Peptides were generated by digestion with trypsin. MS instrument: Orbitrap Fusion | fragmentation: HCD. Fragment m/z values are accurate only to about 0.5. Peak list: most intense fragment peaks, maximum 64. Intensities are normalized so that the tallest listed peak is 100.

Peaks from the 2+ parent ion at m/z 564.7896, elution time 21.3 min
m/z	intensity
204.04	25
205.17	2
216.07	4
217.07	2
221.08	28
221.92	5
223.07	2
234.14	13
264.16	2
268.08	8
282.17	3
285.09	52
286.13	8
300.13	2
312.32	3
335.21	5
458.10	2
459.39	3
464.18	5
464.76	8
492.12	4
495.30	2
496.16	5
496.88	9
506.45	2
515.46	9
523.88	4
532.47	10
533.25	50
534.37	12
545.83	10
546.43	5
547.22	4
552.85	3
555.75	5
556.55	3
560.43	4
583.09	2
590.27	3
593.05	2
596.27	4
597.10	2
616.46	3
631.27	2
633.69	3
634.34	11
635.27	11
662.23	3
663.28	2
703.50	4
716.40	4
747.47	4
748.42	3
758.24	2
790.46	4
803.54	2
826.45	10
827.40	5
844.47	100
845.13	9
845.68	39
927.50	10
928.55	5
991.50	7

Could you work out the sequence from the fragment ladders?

Precursor m/z 564.7896, charge 2+, neutral mass 1127.565 Da.

y ladder from the C-terminus, baseline water + proton = 19.018:
y2 234.14: +215.12 = tentatively K/Q + S, or N + T, order unknown
y3 335.21: +101.07 = T
y5 533.25: +198.04 = tentatively P + T, or V + V, order unknown
y6 634.34: +101.09 = T
y7 747.47: +113.13 = L/I
y8 844.47: +97.00 = P
y9 991.50: +147.03 = a mass that would fit F, or M(+15.99)
From the last y ion to the intact peptide (MH+): 137.07 = H

b ladder (N-terminus first), start = proton (1.007):
b2 285.09: +284.08 = tentatively F + H, or H + M(+15.99), or K/Q + R, order unknown
b4 495.30: +210.21 = tentatively L/I + P, order unknown
b5 596.27: +100.97 = T

From these steps alone: H[gap 147.03]PLT[gap 198.04]T[gap 215.12]. Read L as L or I.

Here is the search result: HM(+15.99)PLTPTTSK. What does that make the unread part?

147.03 = M(+15.99) (calculated 147.035)
198.04 = PT (calculated 198.100)
215.12 = SK (calculated 215.127)
The peptide's calculated mass is 1127.564 Da.

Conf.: 0.99
Annotated peaks: 234.14 -> y2 | 285.09 -> b2 | 335.21 -> y3 | 495.30 -> b4 | 533.25 -> y5 | 534.37 -> y5 13C | 596.27 -> b5 | 634.34 -> y6 | 747.47 -> y7 | 748.42 -> y7 13C | 826.45 -> y8-H2O | 844.47 -> y8 | 991.50 -> y9